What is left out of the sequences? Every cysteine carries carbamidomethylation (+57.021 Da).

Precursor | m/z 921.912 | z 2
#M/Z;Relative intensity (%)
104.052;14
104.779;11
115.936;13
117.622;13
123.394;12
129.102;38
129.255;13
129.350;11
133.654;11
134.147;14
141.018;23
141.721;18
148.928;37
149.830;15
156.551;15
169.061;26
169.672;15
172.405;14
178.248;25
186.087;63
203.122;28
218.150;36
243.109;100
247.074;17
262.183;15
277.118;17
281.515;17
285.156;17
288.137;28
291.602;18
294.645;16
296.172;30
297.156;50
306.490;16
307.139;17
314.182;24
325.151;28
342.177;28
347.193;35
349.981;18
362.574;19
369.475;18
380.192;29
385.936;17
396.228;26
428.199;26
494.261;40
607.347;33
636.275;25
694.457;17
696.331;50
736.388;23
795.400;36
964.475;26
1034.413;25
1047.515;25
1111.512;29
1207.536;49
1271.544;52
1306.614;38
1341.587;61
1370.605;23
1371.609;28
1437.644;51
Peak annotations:
243.11	b3
186.09	b2
1271.54	y10
1437.64	y12-CH4SO
1207.54	y10-CH4SO
494.26	y4
1306.61	y11-CH4SO
129.10	y1-H2O
218.15	y2
347.19	y3
607.35	y5
1111.51	y9
1371.61	y11 M+1
288.14	int GVM
342.18	b4
325.15	b4-NH3
169.06	b2-NH3
964.48	y8
1047.52	y9-CH4SO
636.28	y10++
314.18	a4
1370.61	y11
736.39	y6
285.16	int QGV
104.05	Imm-M
Candidate: GQGVMVCM[Oxidation]NNELFEAK - almost certain
Calculated mass: 1841.8110 Da
Intensity explained: 51%
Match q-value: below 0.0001

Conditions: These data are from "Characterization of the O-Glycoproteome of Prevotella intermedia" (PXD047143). Derived from Prevotella intermedia ATCC 25611 = DSM 20706. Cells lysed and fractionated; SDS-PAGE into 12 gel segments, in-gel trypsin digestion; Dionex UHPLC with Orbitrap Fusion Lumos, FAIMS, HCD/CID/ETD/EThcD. The sample: strain: ATCC 25611. Protease used: trypsin. Analysis was carried out on Orbitrap Fusion Lumos.